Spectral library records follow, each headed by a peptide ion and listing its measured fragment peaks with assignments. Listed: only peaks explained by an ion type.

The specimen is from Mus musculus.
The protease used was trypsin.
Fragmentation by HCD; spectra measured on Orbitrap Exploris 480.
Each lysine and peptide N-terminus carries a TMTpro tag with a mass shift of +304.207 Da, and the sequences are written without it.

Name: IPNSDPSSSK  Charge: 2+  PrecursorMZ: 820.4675
[
212.104(5) [internal-PN]
299.136(2) [internal-PNS]
305.215(38) [cleaved tag]
390.305(59) [a1]
405.239(2) [y5²⁺]
414.163(14) [internal-PNSD]
418.300(100) [b1]
451.321(12) [y1]
538.354(11) [y2]
598.250(1) [internal-PNSDPS]
607.377(1) [y3-H2O]
611.818(3) [y9²⁺]
625.387(12) [y3]
629.397(3) [b3]
712.420(6) [y4]
716.429(2) [b4]
791.462(5) [y5-H2O]
809.473(91) [y5]
831.457(19) [b5]
924.501(4) [y6]
1011.533(6) [y7]
1125.576(3) [y8]
1204.619(4) [y9-H2O]
1205.604(3) [y9-NH3]
1222.629(40) [y9]
]
Conf.: confident

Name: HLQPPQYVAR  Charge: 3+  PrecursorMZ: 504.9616
[
101.072(21) [imm(Q)]
110.072(20) [imm(H)]
112.088(3) [imm(R-NH3)]
136.076(4) [imm(Y)]
158.093(5) [y1-NH3]
175.120(25) [y1]
195.114(3) [internal-PP]
198.125(4) [internal-QP-CO]
221.641(18) [b1²⁺]
226.120(23) [internal-QP]
229.130(6) [y2-NH3]
242.150(3) [internal-LQ]
246.157(5) [y2]
264.135(3) [internal-QY-CO]
278.183(3) [b2²⁺]
292.130(4) [internal-QY]
305.214(11) [cleaved tag]
323.172(9) [internal-QPP]
342.213(4) [b3²⁺]
345.226(5) [y3]
358.691(4) [y6-NH3²⁺]
367.205(15) [y6²⁺]
389.183(16) [internal-PQY]
391.198(3) [internal-QYV]
414.280(34) [a1]
415.731(8) [y7²⁺]
442.275(100) [b1]
486.236(8) [internal-PPQY]
488.253(6) [internal-PQYV]
508.290(22) [y4]
527.365(7) [a2]
555.360(31) [b2]
585.306(5) [internal-PPQYV]
619.323(7) [y5-NH3]
636.349(16) [y5]
656.343(3) [internal-PPQYVA]
683.420(8) [b3]
716.377(3) [y6-NH3]
733.403(51) [y6]
813.429(9) [y7-NH3]
830.456(50) [y7]
941.489(5) [y8-NH3]
958.514(2) [y8]
]
Conf.: confident